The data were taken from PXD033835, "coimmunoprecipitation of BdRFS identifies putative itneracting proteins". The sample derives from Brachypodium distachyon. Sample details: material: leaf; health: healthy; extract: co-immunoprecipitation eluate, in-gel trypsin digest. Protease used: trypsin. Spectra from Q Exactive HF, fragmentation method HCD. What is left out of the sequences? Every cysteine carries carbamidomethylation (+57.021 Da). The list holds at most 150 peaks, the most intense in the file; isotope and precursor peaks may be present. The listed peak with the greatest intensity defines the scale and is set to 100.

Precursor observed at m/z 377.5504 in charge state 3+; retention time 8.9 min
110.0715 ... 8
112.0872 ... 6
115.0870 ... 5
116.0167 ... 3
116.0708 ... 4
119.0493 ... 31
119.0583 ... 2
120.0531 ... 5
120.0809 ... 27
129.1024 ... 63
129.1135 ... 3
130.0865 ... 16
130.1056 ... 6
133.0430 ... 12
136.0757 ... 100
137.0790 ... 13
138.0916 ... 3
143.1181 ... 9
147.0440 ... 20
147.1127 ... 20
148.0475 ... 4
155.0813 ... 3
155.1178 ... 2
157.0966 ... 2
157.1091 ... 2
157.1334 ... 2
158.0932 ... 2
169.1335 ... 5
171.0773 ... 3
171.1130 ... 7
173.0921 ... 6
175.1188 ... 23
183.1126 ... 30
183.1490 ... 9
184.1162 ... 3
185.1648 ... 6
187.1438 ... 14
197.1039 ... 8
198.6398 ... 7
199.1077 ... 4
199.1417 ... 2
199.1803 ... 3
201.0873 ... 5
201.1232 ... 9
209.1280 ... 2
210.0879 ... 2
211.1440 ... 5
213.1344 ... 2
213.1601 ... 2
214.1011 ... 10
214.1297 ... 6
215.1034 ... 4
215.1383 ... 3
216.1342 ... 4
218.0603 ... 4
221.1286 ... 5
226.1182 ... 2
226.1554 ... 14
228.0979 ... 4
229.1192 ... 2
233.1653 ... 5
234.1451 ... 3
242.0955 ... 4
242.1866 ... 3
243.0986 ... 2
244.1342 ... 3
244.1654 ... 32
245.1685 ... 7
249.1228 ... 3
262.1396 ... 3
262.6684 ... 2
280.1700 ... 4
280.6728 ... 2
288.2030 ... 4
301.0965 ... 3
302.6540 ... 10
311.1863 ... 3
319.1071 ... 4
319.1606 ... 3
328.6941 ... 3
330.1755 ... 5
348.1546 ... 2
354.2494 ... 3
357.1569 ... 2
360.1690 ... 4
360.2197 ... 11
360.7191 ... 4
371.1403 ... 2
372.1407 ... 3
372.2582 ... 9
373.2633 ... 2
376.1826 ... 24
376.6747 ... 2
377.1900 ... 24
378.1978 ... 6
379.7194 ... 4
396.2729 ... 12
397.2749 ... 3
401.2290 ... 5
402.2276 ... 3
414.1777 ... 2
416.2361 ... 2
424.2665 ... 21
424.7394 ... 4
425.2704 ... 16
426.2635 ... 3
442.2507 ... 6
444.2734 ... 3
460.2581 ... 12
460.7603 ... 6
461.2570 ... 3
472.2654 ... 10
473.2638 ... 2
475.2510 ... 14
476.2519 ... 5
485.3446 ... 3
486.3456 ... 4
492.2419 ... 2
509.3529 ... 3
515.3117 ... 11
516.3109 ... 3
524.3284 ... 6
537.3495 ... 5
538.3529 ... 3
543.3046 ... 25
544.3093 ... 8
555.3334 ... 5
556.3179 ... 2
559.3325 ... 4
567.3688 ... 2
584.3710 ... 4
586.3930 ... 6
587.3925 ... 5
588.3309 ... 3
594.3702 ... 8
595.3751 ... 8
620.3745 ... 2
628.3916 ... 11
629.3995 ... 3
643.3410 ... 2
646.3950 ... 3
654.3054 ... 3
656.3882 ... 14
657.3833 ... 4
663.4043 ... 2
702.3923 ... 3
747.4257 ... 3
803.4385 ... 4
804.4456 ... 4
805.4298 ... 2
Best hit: RPFAAIVGGS(+27.99)K
How sure: leaning
Lower-ranked matches: none found
Observed mass: 1129.629 Da
Fragment ions: immonium R-NH3 (112.0872), immonium F (120.0809), y1-H2O (129.1024), a1 (129.1135), y1-NH3 (130.0865), y1-H2O+i (130.1056), y1 (147.1127), y2 (262.1396), y3 (319.1606), b6²⁺ (328.6941), b3 (401.2290), a4 (444.2734), b4 (472.2654), y5 (475.2510), y5+i (476.2519), a5 (515.3117), a5+i (516.3109), b5 (543.3046), b5+i (544.3093), y6 (588.3309), a6 (628.3916), a6+i (629.3995), b6 (656.3882)